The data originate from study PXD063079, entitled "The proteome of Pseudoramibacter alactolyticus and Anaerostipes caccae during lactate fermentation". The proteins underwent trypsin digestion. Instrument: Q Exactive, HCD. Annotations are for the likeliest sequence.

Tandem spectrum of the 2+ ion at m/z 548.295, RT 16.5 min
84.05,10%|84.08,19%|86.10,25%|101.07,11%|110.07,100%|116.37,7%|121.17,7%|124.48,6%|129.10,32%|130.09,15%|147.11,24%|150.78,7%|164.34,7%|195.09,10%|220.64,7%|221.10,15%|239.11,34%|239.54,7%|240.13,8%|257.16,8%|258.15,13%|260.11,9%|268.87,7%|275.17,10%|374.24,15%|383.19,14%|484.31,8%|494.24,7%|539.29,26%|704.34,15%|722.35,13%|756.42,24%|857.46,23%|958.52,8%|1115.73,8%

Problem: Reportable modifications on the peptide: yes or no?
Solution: Modifications to report: none.

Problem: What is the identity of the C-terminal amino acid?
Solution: Lysine [K].

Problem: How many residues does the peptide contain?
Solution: 10 residues in total.

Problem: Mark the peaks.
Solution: imm(Q-NH3) 84.05, imm(K-NH3) 84.08, imm(L/I) 86.10, imm(Q) 101.07, imm(H) 110.07, y1-H2O 129.10, y1-NH3 130.09, y1 147.11, b2-H2O 221.10, b2 239.11, y2-H2O 257.16, y2-NH3 258.15, y2 275.17, y3 374.24, int(PGLD) 383.19, b5 494.24, precursor-H2O^2 539.29, b7-H2O 704.34, b7 722.35, y7 756.42, y8 857.46, y9 958.52

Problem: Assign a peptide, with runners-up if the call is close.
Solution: HTTPGLDVQK
How sure: 0.99
Other candidates: none